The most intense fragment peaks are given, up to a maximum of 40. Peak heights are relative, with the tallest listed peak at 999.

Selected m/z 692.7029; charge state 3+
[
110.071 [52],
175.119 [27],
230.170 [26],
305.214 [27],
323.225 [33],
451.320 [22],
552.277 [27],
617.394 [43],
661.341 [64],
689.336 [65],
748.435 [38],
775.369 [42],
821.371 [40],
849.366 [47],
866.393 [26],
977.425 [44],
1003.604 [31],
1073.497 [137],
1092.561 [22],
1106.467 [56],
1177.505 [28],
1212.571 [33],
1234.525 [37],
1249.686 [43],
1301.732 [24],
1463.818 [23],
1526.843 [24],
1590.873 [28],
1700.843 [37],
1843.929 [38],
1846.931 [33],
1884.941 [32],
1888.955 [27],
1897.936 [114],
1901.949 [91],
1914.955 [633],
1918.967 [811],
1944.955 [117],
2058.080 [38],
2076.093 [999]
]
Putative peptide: (+304.21)-AGALMVRPNSPQSSGSGR
P(correct): 90%
Elemental formula: C79[13C]7H147N27[15N]2O28S
Theoretical neutral mass: 2075.0867 Da
Bonds covered: 7 of 17
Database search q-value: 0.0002
Protein: Ankyrin repeat domain 63 (Ankrd63, A0A8I6AAG2)
Position in protein: 284-301
Taxon: Rattus norvegicus
Precursor neutral mass: 2075.087 Da
Residues whose order the peaks leave open: G2-L4, V6-R7, P8-S10, P11-Q12, S13-G17
Fragment matches:
[
110.071 [52] [none],
175.119 [27] [y1],
230.170 [26] [none],
305.214 [27] [tag ion],
323.225 [33] [none],
451.320 [22] [none],
552.277 [27] [none],
617.394 [43] [b4],
661.341 [64] [none],
689.336 [65] [none],
748.435 [38] [b5],
775.369 [42] [y8],
821.371 [40] [none],
849.366 [47] [none],
866.393 [26] [none],
977.425 [44] [none],
1003.604 [31] [b7],
1073.497 [137] [y11],
1092.561 [22] [none],
1106.467 [56] [none],
1177.505 [28] [none],
1212.571 [33] [y12-17],
1234.525 [37] [none],
1249.686 [43] [none],
1301.732 [24] [b10],
1463.818 [23] [none],
1526.843 [24] [b12],
1590.873 [28] [none],
1700.843 [37] [y17],
1843.929 [38] [none],
1846.931 [33] [none],
1884.941 [32] [b17-17],
1888.955 [27] [none],
1897.936 [114] [none],
1901.949 [91] [none],
1914.955 [633] [none],
1918.967 [811] [none],
1944.955 [117] [none],
2058.080 [38] [none],
2076.093 [999] [prec]
]

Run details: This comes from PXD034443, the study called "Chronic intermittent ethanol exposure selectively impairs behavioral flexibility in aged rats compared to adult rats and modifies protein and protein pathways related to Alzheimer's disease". The biological material was derived from Rattus norvegicus. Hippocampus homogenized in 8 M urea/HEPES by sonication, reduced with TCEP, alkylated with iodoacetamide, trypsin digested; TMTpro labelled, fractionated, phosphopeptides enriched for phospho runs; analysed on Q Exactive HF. Sample conditions: material: hippocampus; time: aged (70 weeks old at start); tmt mix: ethanol gavage and water gavage rats; fraction: 11. The peptides come from proteins digested with trypsin. The mass spectrometer used for acquisition was Q Exactive HF.